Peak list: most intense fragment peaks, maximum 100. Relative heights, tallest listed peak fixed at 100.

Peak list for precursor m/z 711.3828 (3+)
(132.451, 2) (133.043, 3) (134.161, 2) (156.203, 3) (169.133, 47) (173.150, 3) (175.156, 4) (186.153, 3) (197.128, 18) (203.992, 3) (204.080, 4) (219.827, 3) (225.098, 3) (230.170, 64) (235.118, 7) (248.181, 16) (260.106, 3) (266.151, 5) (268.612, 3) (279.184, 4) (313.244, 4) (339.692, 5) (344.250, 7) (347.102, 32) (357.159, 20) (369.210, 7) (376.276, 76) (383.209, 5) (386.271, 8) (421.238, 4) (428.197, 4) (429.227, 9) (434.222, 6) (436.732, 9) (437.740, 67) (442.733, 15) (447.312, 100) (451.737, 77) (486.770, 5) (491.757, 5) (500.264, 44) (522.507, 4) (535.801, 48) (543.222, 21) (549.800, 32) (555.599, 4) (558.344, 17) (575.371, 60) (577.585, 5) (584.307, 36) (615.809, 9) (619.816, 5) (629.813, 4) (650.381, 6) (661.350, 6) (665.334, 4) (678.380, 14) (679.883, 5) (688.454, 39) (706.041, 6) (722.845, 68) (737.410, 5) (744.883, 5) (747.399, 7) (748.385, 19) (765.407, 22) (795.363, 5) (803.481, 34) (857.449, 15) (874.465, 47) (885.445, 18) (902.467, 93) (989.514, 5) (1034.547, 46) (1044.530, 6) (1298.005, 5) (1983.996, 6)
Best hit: (tmt)-RYESHPVC(cam)ADLQAK(tmt) 99%
Chemical formula: C87[13C]8H152N24[15N]2O27S
Theoretical neutral mass: 2131.1250 Da
Precursor error: +0.7 ppm
Explained intensity: 73%
Bonds covered: 12 of 13
Protein: MICOS complex subunit MIC19 (CHCHD3, Q9NX63)
Location: 176-189
Species: Homo sapiens
Observed mass: 2131.127 Da
Marked peaks:
m/z 133.043: Imm-C(cam)
m/z 169.133: int PV-CO
m/z 197.128: int PV
m/z 225.098: int SH
m/z 230.170: intact tag
m/z 235.118: int HP
m/z 260.106: int VC(cam)
m/z 339.692: b3(2+)
m/z 347.102: int C(cam)AD
m/z 357.159: int PVC(cam)
m/z 376.276: y1
m/z 383.209: b4(2+)
m/z 386.271: b1
m/z 428.197: int PVC(cam)A
m/z 442.733: b5-H2O(2+)
m/z 447.312: y2
m/z 451.737: b5(2+)
m/z 500.264: b6(2+)
m/z 543.222: int PVC(cam)AD
m/z 549.800: b7(2+)
m/z 558.344: y3-NH3
m/z 575.371: y3
m/z 629.813: b8(2+)
m/z 650.381: a3
m/z 661.350: b3-NH3
m/z 665.334: b9(2+)
m/z 678.380: b3
m/z 688.454: y4
m/z 722.845: b10(2+)
m/z 737.410: a4
m/z 747.399: b4-H2O
m/z 748.385: b4-NH3
m/z 765.407: b4
m/z 803.481: y5
m/z 885.445: b5-NH3
m/z 902.467: b5
m/z 1034.547: y7

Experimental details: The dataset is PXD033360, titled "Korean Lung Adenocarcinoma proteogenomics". Species: Homo sapiens. The sample: material: lung tissue; clinical group: never-smoker lung adenocarcinoma without EGFR or ALK alteration; extract: tryptic peptides, high-pH reversed-phase fraction, global proteome; fraction: 11. Protease for the digest: trypsin. MS instrument: Q Exactive | fragmentation: HCD.